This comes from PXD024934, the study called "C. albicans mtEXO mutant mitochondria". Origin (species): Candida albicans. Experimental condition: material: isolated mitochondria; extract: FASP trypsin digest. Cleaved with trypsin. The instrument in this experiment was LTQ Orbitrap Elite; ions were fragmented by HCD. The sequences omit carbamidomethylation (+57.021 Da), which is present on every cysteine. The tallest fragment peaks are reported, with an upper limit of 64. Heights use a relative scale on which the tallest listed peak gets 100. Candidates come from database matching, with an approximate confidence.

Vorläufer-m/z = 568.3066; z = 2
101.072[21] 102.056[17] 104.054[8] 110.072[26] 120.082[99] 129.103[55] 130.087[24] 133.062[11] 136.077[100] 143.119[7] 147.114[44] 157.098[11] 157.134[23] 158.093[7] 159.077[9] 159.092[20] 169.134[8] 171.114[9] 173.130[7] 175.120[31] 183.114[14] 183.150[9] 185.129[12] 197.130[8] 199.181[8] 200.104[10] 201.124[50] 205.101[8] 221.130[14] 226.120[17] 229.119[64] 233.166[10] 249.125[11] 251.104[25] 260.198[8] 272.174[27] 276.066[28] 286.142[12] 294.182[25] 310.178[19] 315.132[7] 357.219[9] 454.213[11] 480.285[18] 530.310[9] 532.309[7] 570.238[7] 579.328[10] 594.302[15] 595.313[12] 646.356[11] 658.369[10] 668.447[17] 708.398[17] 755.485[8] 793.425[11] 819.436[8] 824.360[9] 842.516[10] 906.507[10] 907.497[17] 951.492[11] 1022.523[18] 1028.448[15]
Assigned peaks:
  147.114 y1 +K
  310.178 y2 +Y
  480.285 y4 +GL
  595.313 y5 +D
  708.398 y6 +L
  907.497 y8 +AQ
  1022.523 y9 +D
  229.119 b2 +ID
  129.103 y1-H2O
  130.087 y1-NH3
  819.436 y7-NH3
  201.124 a2
  286.142 int(LDG)
  315.132 int(DAQ)
  101.072 Imm-Q
  136.077 Imm-Y
Proposed peptide: IDAQLDGLYK (confident, 99%)
PTMs: none
Matched intensity: 41%
Backbone bonds with an ion: 7 of 9
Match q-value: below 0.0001
From protein: GOLD domain-containing protein (CAALFM_C205290CA, Q59ZG1)
Residues: 147-156
Taxon: Candida albicans
Measured neutral mass: 1134.599 Da
Order not shown by the fragments: A3-Q4, G7-L8